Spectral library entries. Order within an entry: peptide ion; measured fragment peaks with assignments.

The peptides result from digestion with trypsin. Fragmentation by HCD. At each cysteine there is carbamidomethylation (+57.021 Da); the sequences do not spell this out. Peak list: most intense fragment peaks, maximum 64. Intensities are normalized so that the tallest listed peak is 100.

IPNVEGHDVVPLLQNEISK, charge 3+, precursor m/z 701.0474
<pre>
120.081;11.7
129.102;15.0 = y1-H2O
136.075;26.6
147.112;11.2 = y1
171.149;13.3
173.128;36.6
175.119;10.4
183.149;26.6 = a2
199.144;11.3
201.123;72.5
204.133;14.3
211.144;24.9 = b2
212.103;17.0
225.123;24.6
234.144;12.4 = y2
243.132;23.5
249.159;19.1
256.164;16.0
300.191;67.3
311.170;13.4 = int PNV
342.202;32.3
375.164;32.9
410.701;11.9
424.698;20.8
431.705;75.7 = b8 2+
438.269;24.0
456.285;15.4
460.234;9.3
467.242;31.8
474.233;9.7
481.238;45.2 = b9 2+
514.298;71.1
521.300;47.3 = y9 2+
535.283;17.7 = b5-H2O
563.793;11.5
572.306;13.1 = y5-H2O
575.255;9.1
590.316;14.7 = y5
596.354;19.4
677.363;20.4
695.369;9.5 = prec-NH3 3+
718.373;22.2 = y6
734.382;63.5
745.381;25.8
749.319;15.8
823.524;15.4
831.458;37.2 = y7
847.464;66.2
848.432;10.6
862.400;13.7 = b8
933.492;11.5
943.384;14.9
944.569;14.3
946.533;16.3
947.452;16.5
961.469;22.4 = b9
1003.555;79.3
1041.594;100.0 = y9
1059.497;16.5
1060.524;32.5 = b10
1069.560;10.7
1102.618;39.0
1103.606;10.3
1126.585;31.6
</pre>
Match confidence: confident, 99%

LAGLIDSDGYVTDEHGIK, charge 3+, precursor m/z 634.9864
<pre>
101.072;15.6
110.071;25.5 = immonium H
120.081;35.8
129.102;26.2 = y1-H2O
136.076;91.4 = immonium Y
143.118;25.2 = int GL-CO
147.113;38.0 = y1
157.134;90.0 = a2
171.113;21.6 = int GL
175.120;29.7
185.129;73.2 = b2
185.165;100.0
199.181;23.7
200.139;33.5
201.124;22.4 = int VT
202.082;65.2
207.113;34.9
213.160;49.4
215.139;29.9
217.138;20.0
228.134;25.8
229.119;19.1 = int ID
235.109;13.0
242.150;84.8 = b3
251.152;14.8
253.087;16.6
272.174;18.4
317.220;14.7 = y3
327.203;15.0
327.241;32.7 = a4
355.232;31.4 = b4
454.282;16.9 = y4
478.271;14.2
559.310;13.8
583.324;24.5 = y5
615.345;76.8
618.330;16.7
653.293;13.1
660.813;15.5 = y12 2+
699.423;13.9
718.326;14.7 = y13 2+
728.428;34.7
729.452;24.7
775.377;16.4
799.395;98.8 = y7
812.511;14.3
843.497;15.1
856.387;15.2
898.461;71.0 = y8
927.409;23.1
955.550;49.6
970.469;14.1
981.550;14.7
1024.503;14.5
1034.466;15.0
1041.616;14.4
1056.427;38.2
1057.468;19.0
1061.537;16.9 = y9
1118.543;37.3 = y10
1155.542;14.4
1233.572;17.3 = y11
1320.610;19.0 = b13
1435.639;37.0 = y13
</pre>
Match confidence: confident, 99%

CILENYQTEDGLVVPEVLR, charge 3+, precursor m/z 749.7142
<pre>
101.071;8.8 = immonium Q
118.034;8.7
120.081;28.4
129.102;8.9
136.075;30.6 = immonium Y
143.117;8.5
157.134;8.6
170.117;7.6
175.119;16.3 = y1
183.148;18.7
185.129;7.5
186.123;8.1
211.143;13.5
227.102;9.8 = int PE
246.127;30.2 = a2
264.967;8.0
266.900;6.8
270.180;9.0 = int GLV
274.123;19.2 = b2
303.321;16.5
307.186;21.9 = y5 2+
325.189;9.7
362.171;9.8
387.200;9.3 = b3
387.274;8.2 = y3
391.234;13.8
403.225;8.5
426.033;9.1
476.847;8.0
613.365;100.0 = y5
630.289;17.5 = b5
643.347;25.6
700.360;9.9
712.432;72.4 = y6
793.356;11.8 = b6
811.507;68.9 = y7
830.935;17.9
831.446;57.0
839.428;13.3
923.404;9.8
941.453;10.1
967.984;9.9
981.586;15.3
1032.524;12.9
1040.526;11.0
1075.583;11.5
1096.630;12.1 = y10
1266.201;8.9
1285.706;11.6
1324.556;10.5
1991.976;9.9
</pre>
Match confidence: confident, 99%

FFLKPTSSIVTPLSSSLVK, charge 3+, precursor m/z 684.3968
<pre>
110.072;6.8
120.081;46.9 = immonium F
129.102;34.8 = y1-H2O
130.086;16.5 = y1-NH3
136.075;18.4
141.018;7.1
147.113;27.4 = y1
157.097;9.4
160.396;7.1
169.133;10.4
173.128;26.5 = int SI-CO
183.149;22.7 = int PL-CO
185.164;35.6 = int IV-CO
187.107;8.3
201.124;27.9 = int SI
211.145;14.8 = int PL
213.087;15.9
213.160;20.6 = int IV
215.139;12.5 = y4-NH3 2+
228.135;7.9
235.109;9.6
242.186;10.3 = int LK
243.135;9.3
246.181;8.4 = y2
260.195;7.4
267.149;23.1 = a2
273.119;7.2
295.145;23.6 = b2
298.177;13.0 = int VTP
303.308;12.3
326.171;23.4
328.187;15.5
415.750;46.8 = y8 2+
416.257;9.1
441.009;7.6
456.239;8.5
457.266;59.2 = y9-H2O 2+
458.249;6.9
524.016;6.9
534.090;8.3
553.305;6.9
559.844;7.2
567.309;14.0
585.318;11.4
620.364;32.2 = y6
648.340;13.1
663.379;16.1
667.330;15.8
676.364;31.1
714.420;8.4
722.276;7.1
733.443;15.9 = y7
830.496;100.0 = y8
864.484;8.2
890.477;24.2 = b8-H2O
908.486;38.2 = b8
931.543;33.5 = y9
942.454;13.0
945.954;7.9
1003.554;12.8 = b9-H2O
1021.572;40.6 = b9
1030.610;8.9 = y10
1156.542;34.3
1844.016;8.8
</pre>
Match confidence: confident, 99%